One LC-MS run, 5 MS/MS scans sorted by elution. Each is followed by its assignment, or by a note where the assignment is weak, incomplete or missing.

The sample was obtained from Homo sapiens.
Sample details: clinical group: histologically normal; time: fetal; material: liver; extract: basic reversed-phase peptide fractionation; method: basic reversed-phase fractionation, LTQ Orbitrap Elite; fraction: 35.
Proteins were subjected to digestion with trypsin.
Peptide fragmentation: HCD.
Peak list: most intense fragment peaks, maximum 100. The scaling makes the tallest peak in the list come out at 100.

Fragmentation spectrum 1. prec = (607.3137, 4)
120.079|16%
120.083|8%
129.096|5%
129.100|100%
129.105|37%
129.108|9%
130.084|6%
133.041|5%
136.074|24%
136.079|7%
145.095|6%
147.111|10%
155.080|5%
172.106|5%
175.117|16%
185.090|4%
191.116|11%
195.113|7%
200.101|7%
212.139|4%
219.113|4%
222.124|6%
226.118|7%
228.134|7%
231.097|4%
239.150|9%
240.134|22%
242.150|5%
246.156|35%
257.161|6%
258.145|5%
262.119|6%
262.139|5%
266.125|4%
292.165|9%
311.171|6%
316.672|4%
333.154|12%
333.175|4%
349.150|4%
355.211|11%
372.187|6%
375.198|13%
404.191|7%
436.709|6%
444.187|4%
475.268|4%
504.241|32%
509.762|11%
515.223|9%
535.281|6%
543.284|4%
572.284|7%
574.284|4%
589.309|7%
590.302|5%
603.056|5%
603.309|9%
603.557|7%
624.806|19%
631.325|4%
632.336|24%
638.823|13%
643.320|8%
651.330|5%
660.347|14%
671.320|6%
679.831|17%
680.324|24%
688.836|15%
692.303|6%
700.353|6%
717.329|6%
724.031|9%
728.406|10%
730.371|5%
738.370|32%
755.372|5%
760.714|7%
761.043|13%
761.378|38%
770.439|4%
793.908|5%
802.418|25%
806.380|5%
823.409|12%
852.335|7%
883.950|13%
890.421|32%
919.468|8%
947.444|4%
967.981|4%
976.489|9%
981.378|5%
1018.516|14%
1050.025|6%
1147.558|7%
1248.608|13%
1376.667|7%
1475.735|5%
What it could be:
  KQAFNAYKVQTEKEEKEEAR (99%)
Fragment annotation: y1+ +R (175.12) | y2+ +A (246.16) | y3+ +E (375.20) | y4+ +E (504.24) | y5+ +K (632.34) | y5++ (316.67) | y6+ +E (761.38) | y7+ +E (890.42) | y8+ +K (1018.52) | y8++ (509.76) | y9+ +E (1147.56) | y9++ (574.28) | y10+ +T (1248.61) | y10++ (624.81) | y11+ +Q (1376.67) | y11++ (688.84) | y12+ +V (1475.74) | y12++ (738.37) | y13++ +K (802.42) | y13+++ (535.28) | y14++ +Y (883.95) | y15++ +A (919.47) | y16++ +N (976.49) | y16+++ (651.33) | y17++ +F (1050.03) | y17+++ (700.35) | y18+++ +A (724.03) | b2+ +KQ (257.16) | b4+ +AF (475.27) | b5+ +N (589.31) | b6+ +A (660.35) | b7+ +Y (823.41) | y6-H2O++ (372.19) | y7-H2O++ (436.71) | y11-H2O++ (679.83) | y11-NH3++ (680.32) | y13-NH3++ (793.91) | y16-NH3++ (967.98) | b2-H2O+ (239.15) | b2-NH3+ (240.13) | b2-H2O++ (120.08) | b3-NH3+ (311.17) | b5-NH3+ (572.28) | b6-NH3+ (643.32) | b7-NH3+ (806.38) | prec-NH3++++ (603.06) | int QA-CO (172.11) | int AF-CO (191.12) | int QA (200.10) | int AF (219.11) | int VQ (228.13) | int TE (231.10) | int EK (258.15) | int FN (262.12) | int YK (292.17) | int AFN (333.15) | int NAY (349.15) | int AFNA (404.19) | Imm-Y (136.07) | prec-NH3++++ 13C (603.31) | prec-NH3++++ 13C2 (603.56)

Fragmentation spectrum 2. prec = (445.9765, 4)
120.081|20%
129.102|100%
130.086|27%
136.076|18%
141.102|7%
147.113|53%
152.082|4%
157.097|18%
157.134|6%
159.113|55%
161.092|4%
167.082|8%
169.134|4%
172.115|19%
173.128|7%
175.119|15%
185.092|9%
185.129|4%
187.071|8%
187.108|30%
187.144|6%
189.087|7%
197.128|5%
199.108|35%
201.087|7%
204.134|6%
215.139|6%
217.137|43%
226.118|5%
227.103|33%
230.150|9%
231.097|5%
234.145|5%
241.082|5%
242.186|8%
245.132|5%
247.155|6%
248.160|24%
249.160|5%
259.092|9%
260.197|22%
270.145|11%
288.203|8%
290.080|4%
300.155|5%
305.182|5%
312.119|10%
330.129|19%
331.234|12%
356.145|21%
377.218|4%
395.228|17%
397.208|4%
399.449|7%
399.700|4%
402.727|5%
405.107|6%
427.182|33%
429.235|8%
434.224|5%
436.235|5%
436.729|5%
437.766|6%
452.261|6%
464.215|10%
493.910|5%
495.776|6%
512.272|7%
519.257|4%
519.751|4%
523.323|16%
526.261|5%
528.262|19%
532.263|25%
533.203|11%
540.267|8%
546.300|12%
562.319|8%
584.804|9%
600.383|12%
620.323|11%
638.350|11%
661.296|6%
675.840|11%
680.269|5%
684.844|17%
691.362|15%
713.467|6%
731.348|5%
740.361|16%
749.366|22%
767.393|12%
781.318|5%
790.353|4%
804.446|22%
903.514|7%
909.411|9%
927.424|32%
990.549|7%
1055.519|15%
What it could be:
  VSPEEAIKC[Carbamidomethyl]EDKFTK (99%)
Fragment annotation: y1+ +K (147.11) | y2+ +T (248.16) | y3+ +F (395.23) | y4+ +K (523.32) | y5+ +D (638.35) | y6+ +E (767.39) | y7+ +C[Carbamidomethyl] (927.42) | y7++ (464.22) | y8+ +K (1055.52) | y8++ (528.26) | y9++ +I (584.80) | y10++ +A (620.32) | y11++ +E (684.84) | y12++ +E (749.37) | y13+++ +P (532.26) | y13++++ (399.45) | b2+ +VS (187.11) | y1-H2O+ (129.10) | y1-NH3+ (130.09) | y2-H2O+ (230.15) | y3-H2O+ (377.22) | y7-H2O+ (909.41) | y8-H2O++ (519.26) | y8-NH3++ (519.75) | y11-H2O++ (675.84) | y12-H2O++ (740.36) | a2+ (159.11) | int EEA-H2O (312.12) | int EEA (330.13) | int PEE (356.15) | int C[Carbamidomethyl]ED (405.11) | int PEEA (427.18) | int KC[Carbamidomethyl]ED (533.20) | int PEEAI (540.27) | Imm-F (120.08) | y13++++ 13C (399.70)

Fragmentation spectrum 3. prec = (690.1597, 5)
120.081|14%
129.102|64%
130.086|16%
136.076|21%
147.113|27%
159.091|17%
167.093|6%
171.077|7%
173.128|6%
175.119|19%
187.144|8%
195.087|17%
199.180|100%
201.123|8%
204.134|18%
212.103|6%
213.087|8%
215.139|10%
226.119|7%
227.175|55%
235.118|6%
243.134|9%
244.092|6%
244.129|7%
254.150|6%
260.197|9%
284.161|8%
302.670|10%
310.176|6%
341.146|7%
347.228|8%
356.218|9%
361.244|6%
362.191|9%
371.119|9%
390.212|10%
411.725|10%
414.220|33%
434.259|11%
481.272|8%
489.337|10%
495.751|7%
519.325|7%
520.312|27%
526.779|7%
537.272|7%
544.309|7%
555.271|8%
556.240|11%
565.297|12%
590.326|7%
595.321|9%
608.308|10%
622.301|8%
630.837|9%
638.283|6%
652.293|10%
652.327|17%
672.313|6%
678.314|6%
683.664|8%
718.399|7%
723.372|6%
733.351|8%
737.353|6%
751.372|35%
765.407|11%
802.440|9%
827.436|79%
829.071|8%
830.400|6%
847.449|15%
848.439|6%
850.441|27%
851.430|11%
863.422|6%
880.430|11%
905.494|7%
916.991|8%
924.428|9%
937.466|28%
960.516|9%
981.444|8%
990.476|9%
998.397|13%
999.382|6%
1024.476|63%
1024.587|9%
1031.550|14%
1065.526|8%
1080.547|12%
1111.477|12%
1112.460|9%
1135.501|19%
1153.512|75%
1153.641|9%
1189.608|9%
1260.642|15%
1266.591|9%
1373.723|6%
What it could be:
  LQGHTDVVISTAC[Carbamidomethyl]HPTENIIASAALENDKTIK (90%)
Fragment annotation: y1+ +K (147.11) | y2+ +I (260.20) | y3+ +T (361.24) | y4+ +K (489.34) | y6+ +ND (718.40) | y7+ +E (847.45) | y11++ (595.32) | y12++ +A (630.84) | b5+ (537.27) | b6+ +D (652.29) | b7+ +V (751.37) | b8+ +V (850.44) | y1-H2O+ (129.10) | y1-NH3+ (130.09) | b7-H2O+ (733.35) | a7+ (723.37)

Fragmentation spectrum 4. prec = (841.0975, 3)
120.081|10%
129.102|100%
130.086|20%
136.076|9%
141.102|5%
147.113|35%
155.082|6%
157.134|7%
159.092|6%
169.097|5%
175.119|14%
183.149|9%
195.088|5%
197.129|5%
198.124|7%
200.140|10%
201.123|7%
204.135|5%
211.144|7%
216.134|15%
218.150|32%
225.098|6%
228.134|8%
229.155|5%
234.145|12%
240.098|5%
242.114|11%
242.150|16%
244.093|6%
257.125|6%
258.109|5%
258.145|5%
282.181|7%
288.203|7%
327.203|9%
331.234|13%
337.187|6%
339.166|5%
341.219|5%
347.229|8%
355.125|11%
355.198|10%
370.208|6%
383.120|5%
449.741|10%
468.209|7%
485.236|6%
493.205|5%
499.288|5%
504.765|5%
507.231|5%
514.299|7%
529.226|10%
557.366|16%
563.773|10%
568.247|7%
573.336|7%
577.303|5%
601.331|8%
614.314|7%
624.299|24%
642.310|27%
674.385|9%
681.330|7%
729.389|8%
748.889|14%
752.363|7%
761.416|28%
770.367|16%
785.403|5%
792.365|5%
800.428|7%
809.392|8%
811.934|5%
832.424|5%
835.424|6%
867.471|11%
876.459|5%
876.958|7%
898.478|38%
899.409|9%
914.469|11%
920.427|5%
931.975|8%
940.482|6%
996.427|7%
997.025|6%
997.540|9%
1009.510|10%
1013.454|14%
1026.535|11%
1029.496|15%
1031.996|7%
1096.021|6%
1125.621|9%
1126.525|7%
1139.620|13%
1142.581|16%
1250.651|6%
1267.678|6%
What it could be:
  [Gln->pyro-Glu]-QDSSKLQENLQQLQHSTNQLAK (99%)
Fragment annotation: y1+ +K (147.11) | y2+ +A (218.15) | y3+ +L (331.23) | y5+ +NQ (573.34) | y6+ +T (674.39) | y7+ +S (761.42) | y8+ +H (898.48) | y8++ (449.74) | y9+ +Q (1026.54) | y10+ +L (1139.62) | y11+ +Q (1267.68) | y14++ +NLQ (811.93) | y15++ +E (876.46) | y16++ +Q (940.48) | y17++ +L (997.03) | b5+ (529.23) | b6+ +L (642.31) | b7+ +Q (770.37) | b8+ +E (899.41) | b9+ +N (1013.45) | b9++ (507.23) | b10++ +L (563.77) | b18++ (1032.00) | b19++ +Q (1096.02) | y1-H2O+ (129.10) | y1-NH3+ (130.09) | y2-H2O+ (200.14) | y2-NH3+ (201.12) | y9-NH3+ (1009.51) | y9-H2O++ (504.77) | y11-NH3+ (1250.65) | y16-NH3++ (931.98) | b4-H2O+ (383.12) | b6-H2O+ (624.30) | b7-H2O+ (752.36) | b9-NH3+ (996.43) | a6+ (614.31) | prec-NH3+++ (835.42) | int SK-H2O (198.12) | int SK (216.13) | int HS (225.10) | int NL (228.13) | int QE-H2O (240.10) | int LQ (242.15) | int EN (244.09) | int QQ (257.13) | int QE (258.11) | int LQQ (370.21) | int LQEN (485.24) | int KLQE (499.29) | y15++ 13C (876.96)

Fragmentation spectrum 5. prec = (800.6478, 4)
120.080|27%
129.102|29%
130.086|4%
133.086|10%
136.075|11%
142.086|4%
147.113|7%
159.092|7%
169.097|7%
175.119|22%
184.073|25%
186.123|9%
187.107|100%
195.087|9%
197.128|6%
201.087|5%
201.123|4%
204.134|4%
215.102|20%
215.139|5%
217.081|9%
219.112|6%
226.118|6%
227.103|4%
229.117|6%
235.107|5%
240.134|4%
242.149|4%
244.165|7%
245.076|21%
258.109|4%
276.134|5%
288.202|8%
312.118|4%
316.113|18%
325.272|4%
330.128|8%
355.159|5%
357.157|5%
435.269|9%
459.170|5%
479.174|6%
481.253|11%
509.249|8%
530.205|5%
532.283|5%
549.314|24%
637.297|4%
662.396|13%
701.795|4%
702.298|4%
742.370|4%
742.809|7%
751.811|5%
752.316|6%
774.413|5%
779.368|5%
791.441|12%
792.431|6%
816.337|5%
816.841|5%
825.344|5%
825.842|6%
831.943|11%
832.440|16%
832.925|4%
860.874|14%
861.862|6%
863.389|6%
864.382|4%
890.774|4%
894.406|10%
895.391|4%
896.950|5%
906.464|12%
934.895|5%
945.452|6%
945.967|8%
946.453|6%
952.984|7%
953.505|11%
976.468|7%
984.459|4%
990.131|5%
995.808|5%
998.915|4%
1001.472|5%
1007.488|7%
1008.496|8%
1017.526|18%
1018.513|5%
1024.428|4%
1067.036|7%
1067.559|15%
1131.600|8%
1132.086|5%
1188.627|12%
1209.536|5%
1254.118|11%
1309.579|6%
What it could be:
  DVDEAYMN[Deamidated]KVELESRLEGLTDEINFLR (50%)
  DVDEAYMNKVELESRLEGLTDEINFLR as its M+1 isotope (50%)
A deamidated peptide is hard to tell from a heavier isotope of the unmodified one.
Fragment annotation, taking the likeliest candidate: y1+ +R (175.12) | y2+ +L (288.20) | y3+ +F (435.27) | y4+ +N (549.31) | y5+ +I (662.40) | y6+ +E (791.44) | y7+ +D (906.46) | y14++ (831.94) | y17++ +ELE (1017.53) | y20++ +N[Deamidated]KV (1188.63) | y22+++ +YM (890.77) | y25+++ +DEA (995.81) | b2+ +DV (215.10) | b3+ +D (330.13) | b4+ +E (459.17) | b5+ +A (530.21) | y4-NH3+ (532.28) | y6-NH3+ (774.41) | b3-H2O+ (312.12) | a2+ (187.11) | int DEA (316.11) | int DEAY (479.17) | Imm-F (120.08) | Imm-Y (136.08) | y14++ 13C (832.44)